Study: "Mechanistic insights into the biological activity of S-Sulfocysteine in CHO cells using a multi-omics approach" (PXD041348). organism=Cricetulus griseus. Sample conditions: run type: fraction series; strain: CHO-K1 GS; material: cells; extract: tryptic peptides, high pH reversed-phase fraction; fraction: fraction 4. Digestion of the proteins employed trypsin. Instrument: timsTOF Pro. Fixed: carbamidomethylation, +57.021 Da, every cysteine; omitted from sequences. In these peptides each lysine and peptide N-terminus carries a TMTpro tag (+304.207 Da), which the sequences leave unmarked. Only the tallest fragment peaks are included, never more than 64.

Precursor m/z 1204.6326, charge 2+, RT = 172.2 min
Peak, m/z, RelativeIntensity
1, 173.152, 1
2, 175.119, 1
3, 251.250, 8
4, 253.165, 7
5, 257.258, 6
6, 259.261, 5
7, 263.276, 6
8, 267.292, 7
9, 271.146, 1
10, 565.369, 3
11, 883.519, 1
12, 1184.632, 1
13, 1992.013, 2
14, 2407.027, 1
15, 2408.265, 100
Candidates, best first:
1. LFPGYLNDFPMLSAYVTR - low, 60%
Precursor neutral mass: 2407.251 Da
Peak labels:
mz,ion
175.119,y1
1184.632,y10
565.369,b2
2408.265,p